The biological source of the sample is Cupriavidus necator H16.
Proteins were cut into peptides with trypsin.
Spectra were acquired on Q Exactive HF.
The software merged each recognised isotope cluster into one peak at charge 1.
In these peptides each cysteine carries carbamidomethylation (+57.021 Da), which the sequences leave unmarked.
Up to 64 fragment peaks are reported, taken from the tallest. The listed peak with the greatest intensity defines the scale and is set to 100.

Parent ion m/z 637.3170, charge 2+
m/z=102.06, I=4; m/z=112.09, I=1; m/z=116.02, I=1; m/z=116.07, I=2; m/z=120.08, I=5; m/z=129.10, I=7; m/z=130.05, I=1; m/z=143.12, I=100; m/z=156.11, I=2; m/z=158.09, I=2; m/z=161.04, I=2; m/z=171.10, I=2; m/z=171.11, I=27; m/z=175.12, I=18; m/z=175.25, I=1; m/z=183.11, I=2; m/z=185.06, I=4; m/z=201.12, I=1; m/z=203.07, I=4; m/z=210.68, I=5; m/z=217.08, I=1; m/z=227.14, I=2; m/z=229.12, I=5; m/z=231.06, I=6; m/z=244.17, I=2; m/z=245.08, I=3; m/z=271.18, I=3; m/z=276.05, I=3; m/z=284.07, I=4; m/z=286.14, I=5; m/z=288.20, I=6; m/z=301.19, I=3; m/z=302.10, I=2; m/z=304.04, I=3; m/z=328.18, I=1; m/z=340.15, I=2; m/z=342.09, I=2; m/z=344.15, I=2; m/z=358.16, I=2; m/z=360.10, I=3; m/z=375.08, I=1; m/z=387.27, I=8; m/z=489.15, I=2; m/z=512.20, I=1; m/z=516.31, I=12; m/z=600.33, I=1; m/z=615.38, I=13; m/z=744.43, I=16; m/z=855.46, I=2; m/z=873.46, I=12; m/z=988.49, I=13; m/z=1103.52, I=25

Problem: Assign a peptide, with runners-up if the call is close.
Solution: GLDDEEVEVIR [99%]

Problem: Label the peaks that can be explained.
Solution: y1 175.12 | y2 288.20 | y3 387.27 | y4 516.31 | y5 615.38 | y6 744.43 | y7 873.46 | y8 988.49 | y9 1103.52 | b2 171.11 | b3 286.14 | y1-NH3 158.09 | y2-NH3 271.18 | y7-H2O 855.46 | b5-H2O 512.20 | a2 143.12 | internal LD-CO 201.12 | internal DD-CO 203.07 | internal DE-CO 217.08 | internal LD 229.12 | internal DD 231.06 | internal DE 245.08 | internal VEV 328.18 | internal EEV-H2O 340.15 | internal DDE-H2O 342.09 | internal LDD 344.15 | internal EEV 358.16 | internal DDE 360.10 | internal DDEE 489.15 | imm E 102.06 | imm R-NH3 112.09